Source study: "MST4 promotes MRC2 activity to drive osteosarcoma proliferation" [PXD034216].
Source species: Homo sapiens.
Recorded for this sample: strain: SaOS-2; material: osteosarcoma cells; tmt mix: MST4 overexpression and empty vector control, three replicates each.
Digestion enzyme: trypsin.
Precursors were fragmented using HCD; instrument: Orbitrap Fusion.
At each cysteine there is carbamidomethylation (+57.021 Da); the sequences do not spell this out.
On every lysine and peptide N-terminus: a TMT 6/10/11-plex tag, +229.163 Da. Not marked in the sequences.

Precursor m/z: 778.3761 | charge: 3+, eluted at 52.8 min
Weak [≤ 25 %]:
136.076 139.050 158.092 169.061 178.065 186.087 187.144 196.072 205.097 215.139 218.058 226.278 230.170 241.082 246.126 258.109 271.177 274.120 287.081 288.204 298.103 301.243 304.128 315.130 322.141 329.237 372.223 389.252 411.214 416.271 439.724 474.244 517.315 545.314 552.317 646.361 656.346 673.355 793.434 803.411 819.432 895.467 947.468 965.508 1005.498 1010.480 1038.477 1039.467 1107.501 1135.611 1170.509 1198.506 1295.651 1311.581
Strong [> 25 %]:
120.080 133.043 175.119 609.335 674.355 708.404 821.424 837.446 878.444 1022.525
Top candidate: VSEEFGCCLGQEVGYTIR
Posterior probability: 0.99
Monoisotopic mass: 2332.1031 Da
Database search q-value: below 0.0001
Measured neutral mass: 2332.106 Da
Order not fixed by the main ion series: none
Explained peaks:
175.12: y1
288.20: y2
389.25: y3
552.32: y4
609.34: y5
708.40: y6
837.45: y7
965.51: y8
1022.53: y9
1135.61: y10
1295.65: y11
329.24: b1
416.27: b2
545.31: b3
674.36: b4
821.42: b5
878.44: b6
1038.48: b7
1198.51: b8
1311.58: b9
158.09: y1-NH3
271.18: y2-NH3
372.22: y3-NH3
819.43: y7-H2O
1005.50: y9-NH3
656.35: b4-H2O
803.41: b5-H2O
301.24: a1
517.32: a3
646.36: a4
793.43: a5
1010.48: a7
1170.51: a8
186.09: internal GQ
187.14: internal TI-CO
205.10: internal FG
215.14: internal TI
218.06: internal GC
246.13: internal CL-CO
258.11: internal QE
274.12: internal CL
304.13: internal GYT-H2O
315.13: internal GQE
322.14: internal GYT
120.08: F immonium
133.04: C(cam) immonium
136.08: Y immonium
230.17: whole tag